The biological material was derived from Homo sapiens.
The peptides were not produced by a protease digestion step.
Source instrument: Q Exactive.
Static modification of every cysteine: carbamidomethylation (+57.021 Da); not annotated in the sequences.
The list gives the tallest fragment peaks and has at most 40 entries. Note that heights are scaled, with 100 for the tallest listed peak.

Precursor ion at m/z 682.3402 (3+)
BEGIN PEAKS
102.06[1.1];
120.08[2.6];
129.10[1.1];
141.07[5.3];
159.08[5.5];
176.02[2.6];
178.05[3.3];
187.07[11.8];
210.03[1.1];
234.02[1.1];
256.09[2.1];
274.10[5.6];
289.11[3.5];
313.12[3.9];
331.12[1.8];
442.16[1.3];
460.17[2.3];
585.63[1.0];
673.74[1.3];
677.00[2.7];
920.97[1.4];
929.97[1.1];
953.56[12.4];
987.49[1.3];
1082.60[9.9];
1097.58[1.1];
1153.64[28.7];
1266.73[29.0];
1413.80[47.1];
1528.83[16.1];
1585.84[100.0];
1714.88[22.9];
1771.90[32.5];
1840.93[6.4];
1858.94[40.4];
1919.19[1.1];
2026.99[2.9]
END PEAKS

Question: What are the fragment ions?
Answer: {"953.56": "y10+", "1082.60": "y11+", "1153.64": "y12+", "1266.73": "y13+", "1413.80": "y14+", "1528.83": "y15+", "1585.84": "y16+", "1714.88": "y17+", "1771.90": "y18+", "1858.94": "y19+", "929.97": "y19++", "987.49": "y20++", "187.07": "b2+", "274.10": "b3+", "331.12": "b4+", "460.17": "b5+", "1840.93": "y19-H2O+", "920.97": "y19-H2O++", "256.09": "b3-H2O+", "313.12": "b4-H2O+", "442.16": "b5-H2O+", "159.08": "a2+", "102.06": "imm(E)", "120.08": "imm(F)"}

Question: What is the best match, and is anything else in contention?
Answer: ADSGEGDFLAEGGGVRGPRVV, 99%

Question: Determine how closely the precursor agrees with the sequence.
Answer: Calc. m/z 682.3397, error +0.7 ppm.

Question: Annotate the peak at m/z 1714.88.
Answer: m/z: 1714.88 | Ion: y17+ | Description: the last 17 residues (EGDFLAEGGGVRGPRVV), charge 1+

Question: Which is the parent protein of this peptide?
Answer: Fibrinogen alpha chain (FGA, P02671), residues 20 to 40.